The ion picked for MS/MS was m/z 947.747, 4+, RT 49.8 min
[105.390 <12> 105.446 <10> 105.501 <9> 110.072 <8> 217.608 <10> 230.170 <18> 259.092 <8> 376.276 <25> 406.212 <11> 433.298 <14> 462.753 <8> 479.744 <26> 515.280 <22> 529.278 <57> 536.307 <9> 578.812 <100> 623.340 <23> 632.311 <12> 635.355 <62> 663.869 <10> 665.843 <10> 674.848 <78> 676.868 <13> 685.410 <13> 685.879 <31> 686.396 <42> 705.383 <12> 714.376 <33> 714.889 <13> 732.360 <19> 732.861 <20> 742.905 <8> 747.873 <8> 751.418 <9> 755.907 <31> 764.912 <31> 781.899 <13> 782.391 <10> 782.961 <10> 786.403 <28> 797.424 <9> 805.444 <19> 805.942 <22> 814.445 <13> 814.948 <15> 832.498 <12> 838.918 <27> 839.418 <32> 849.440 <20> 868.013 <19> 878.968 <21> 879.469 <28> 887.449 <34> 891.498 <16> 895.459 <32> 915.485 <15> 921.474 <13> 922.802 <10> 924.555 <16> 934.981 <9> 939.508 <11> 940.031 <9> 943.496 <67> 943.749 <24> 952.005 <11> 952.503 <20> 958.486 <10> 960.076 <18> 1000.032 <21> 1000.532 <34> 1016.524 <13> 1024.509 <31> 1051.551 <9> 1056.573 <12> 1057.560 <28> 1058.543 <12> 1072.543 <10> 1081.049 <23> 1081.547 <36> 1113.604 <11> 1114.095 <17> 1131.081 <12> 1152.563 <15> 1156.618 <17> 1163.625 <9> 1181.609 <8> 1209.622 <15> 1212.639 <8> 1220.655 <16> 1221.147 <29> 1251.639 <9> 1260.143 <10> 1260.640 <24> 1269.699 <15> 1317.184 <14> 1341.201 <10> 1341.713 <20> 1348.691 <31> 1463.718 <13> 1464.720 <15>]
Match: (tmt)-REEEANVVLTGTVEEILNVDPVQHTYSC(cam)K(tmt) (very high, 99%)
Modifications: a TMT 6/10/11-plex tag on the N-terminus, carbamidomethylation on C28 and a TMT 6/10/11-plex tag on K29 | Chemical formula: C158[13C]8H269N41[15N]2O55S | Theoretical neutral mass: 3786.9504 Da | Backbone bonds with an ion: 22 of 28 | Neutral mass: 3786.959 Da | Residues whose order the peaks leave open: R1-N6, G11-T12
Peak identities: 110.072 Imm-H, 230.170 intact tag, 259.092 EE internal, 376.276 y1, 479.744 b6++, 529.278 b7++, 536.307 y2, 578.812 b8++, 623.340 y3, 635.355 b9++, 665.843 y9-H2O++, 674.848 y9++, 676.868 b10-H2O++, 685.879 b10++, 705.383 b11-H2O++, 732.360 y10++, 732.861 y10++ isotope, 755.907 b12-H2O++, 764.912 b12++, 781.899 y11++, 786.403 y4, 805.444 b13-H2O++, 805.942 b13-NH3++, 814.445 b13++, 814.948 b13++ isotope, 838.918 y12++, 839.418 y12++ isotope, 878.968 b14++, 879.469 b14++ isotope, 887.449 y5, 895.459 y13++, 934.981 b15-NH3++, 943.496 b15++, 952.005 y14++, 952.503 y14++ isotope, 958.486 b6, 1000.032 b16++, 1000.532 b16++ isotope, 1016.524 y15++, 1024.509 y6, 1056.573 b17++, 1081.049 y16++, 1081.547 y16++ isotope, 1113.604 b18++, 1152.563 y7, 1156.618 b8, 1209.622 y19++, 1220.655 b20++, 1221.147 b20++ isotope, 1251.639 y8, 1260.143 y20++, 1260.640 y20++ isotope, 1269.699 b9, 1348.691 y9, 1463.718 y10, 1464.720 y10 isotope

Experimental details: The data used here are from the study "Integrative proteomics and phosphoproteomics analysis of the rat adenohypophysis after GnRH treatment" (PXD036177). Sample: Rattus norvegicus. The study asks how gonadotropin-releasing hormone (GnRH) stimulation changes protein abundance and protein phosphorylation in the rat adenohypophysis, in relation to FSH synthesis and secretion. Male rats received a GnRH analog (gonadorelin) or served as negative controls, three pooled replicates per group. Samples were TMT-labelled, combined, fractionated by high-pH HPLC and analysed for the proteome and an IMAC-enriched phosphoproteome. Experimental condition: material: adenohypophysis; multiplexed conditions: negative control and GnRH (gonadorelin) treated. The proteins were cleaved with trypsin. Instrument used: Q Exactive HF. Fragmentation used: HCD.